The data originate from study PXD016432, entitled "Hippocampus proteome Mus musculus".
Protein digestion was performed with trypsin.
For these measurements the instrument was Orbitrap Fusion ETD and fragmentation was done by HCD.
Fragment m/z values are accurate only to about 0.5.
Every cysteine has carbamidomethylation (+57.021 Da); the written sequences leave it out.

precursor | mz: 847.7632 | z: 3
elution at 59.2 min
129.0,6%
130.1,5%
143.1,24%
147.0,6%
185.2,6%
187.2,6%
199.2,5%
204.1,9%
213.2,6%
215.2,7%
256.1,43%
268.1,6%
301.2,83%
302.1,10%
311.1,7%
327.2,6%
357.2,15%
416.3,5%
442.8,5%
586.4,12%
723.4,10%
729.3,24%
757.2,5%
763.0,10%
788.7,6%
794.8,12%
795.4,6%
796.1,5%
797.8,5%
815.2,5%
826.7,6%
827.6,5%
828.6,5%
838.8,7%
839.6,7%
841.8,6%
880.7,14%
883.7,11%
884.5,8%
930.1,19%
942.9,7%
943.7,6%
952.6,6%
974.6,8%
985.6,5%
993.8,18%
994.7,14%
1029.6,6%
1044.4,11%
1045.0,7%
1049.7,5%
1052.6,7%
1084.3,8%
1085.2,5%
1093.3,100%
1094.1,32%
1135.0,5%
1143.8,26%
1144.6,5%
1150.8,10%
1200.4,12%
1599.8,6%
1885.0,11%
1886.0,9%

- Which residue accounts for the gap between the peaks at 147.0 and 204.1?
  A gap of 57.1 fits glycine (G), residue mass 57.0.

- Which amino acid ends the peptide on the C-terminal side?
  K, lysine.

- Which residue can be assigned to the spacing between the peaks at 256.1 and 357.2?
  The separation is 101.1, consistent with threonine (T) at residue mass 101.0.

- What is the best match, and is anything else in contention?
  (carb)-VLTPTQVMNRPSSISWDGLDPGK (prob. 0.90)

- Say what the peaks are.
  143.1	b1
147.0	y1
204.1	y2
256.1	b2
301.2	y3
357.2	b3
416.3	y4
586.4	y6
729.3	y20+++
763.0	y21+++
794.8	y22-H2O+++ or y22-NH3+++
815.2	y15++
841.8	prec-H2O+++
880.7	y16++
930.1	y17++
974.6	y9
993.8	y18++
1044.4	y19++
1093.3	y20++
1143.8	y21++
1200.4	y22++

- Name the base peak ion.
  The ion y20++ gives the peak at m/z 1093.3; it corresponds to the last 20 residues (PTQVMNRPSSISWDGLDPGK), charge 2+.

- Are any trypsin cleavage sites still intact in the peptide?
  No missed sites.